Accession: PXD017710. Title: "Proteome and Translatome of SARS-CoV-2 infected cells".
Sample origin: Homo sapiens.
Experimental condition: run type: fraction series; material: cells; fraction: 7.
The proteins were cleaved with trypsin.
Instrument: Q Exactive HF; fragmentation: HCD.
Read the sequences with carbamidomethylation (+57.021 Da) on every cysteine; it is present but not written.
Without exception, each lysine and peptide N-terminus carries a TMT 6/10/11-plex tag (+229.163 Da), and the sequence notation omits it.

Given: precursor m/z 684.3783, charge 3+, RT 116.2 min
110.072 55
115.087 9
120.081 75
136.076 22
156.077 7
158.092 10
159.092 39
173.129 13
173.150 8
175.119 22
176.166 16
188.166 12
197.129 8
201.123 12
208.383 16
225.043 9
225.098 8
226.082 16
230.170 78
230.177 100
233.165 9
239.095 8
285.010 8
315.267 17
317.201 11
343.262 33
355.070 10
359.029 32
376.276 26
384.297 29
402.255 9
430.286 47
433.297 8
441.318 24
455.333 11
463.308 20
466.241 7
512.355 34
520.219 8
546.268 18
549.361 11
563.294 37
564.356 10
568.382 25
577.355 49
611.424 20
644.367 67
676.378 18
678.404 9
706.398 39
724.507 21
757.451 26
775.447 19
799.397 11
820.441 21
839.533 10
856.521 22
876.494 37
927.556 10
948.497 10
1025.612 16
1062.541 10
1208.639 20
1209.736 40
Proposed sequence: SLFENQNITVIPSGFR
Confidence: 99%
Mods: only the fixed ones
Theoretical neutral mass: 2050.1050 Da
Backbone bonds with an ion: 13 of 15
Protein: Lethal(3)malignant brain tumor-like protein 3 (L3MBTL3, Q96JM7)
Position in protein: 357-372
Precursor neutral mass: 2050.113 Da
Stretches of unproven order: S13-F15
Fragment ions:
  120.08 imm. F
  158.09 y1-NH3
  175.12 y1
  230.17 cleaved tag
  317.20 b1
  430.29 b2
  466.24 y4
  546.27 y5-NH3
  549.36 a3
  563.29 y5
  577.36 b3
  676.38 y6
  678.40 a4
  706.40 b4
  775.45 y7
  820.44 b5
  876.49 y8
  948.50 b6
  1062.54 b7